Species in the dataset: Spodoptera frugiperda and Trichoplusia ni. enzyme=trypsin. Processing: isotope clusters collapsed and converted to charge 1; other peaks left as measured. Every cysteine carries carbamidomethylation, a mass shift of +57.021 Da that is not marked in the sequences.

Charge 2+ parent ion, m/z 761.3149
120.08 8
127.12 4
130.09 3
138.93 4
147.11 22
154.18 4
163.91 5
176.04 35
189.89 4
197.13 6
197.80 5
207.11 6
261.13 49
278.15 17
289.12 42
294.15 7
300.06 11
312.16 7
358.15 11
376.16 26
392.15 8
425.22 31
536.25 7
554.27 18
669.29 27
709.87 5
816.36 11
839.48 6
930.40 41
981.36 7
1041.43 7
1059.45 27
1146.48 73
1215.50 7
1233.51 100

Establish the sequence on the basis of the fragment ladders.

Precursor m/z = 761.3149, charge = 2+, neutral mass = 1520.615 Da.

From the C-terminus, the y series, with water plus one proton (19.018) as its origin:
y1 147.11: +128.09 = K
y2 278.15: +131.04 = M
y3 425.22: +147.07 = F
y4 554.27: +129.05 = E
y5 669.29: +115.02 = D
y6 816.36: +147.07 = F
y7 930.40: +114.04 = N
y8 1059.45: +129.05 = E
y9 1146.48: +87.03 = S
y10 1233.51: +87.03 = S
Final y -> MH+: 288.11 = tentatively C(+57.02) + K, order unknown

Reading the b ions from the N-terminus, with a proton (1.007) as the start:
b1 176.04: +175.03 = M(+15.99) with the terminal +27.99
b2 289.12: +113.08 = L/I
b3 376.16: +87.04 = S

The peptide assignment is [Formyl]-M[Oxidation]ISSENFDEFMK, for which the calculated mass is 1520.616 Da. These steps cannot tell L from I.

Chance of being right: 90%
Annotated peaks:
- 120.08: imm. F
- 130.09: y1-NH3+
- 147.11: y1+
- 176.04: b1+
- 261.13: a2+
- 278.15: y2+
- 289.12: b2+
- 312.16: b3-CH4SO+
- 358.15: b3-H2O+
- 376.16: b3+
- 392.15: int. FDE
- 425.22: y3+
- 536.25: y4-H2O+
- 554.27: y4+
- 669.29: y5+
- 816.36: y6+
- 930.40: y7+
- 1041.43: y8-H2O+
- 1059.45: y8+
- 1146.48: y9+
- 1215.50: y10-H2O+
- 1233.51: y10+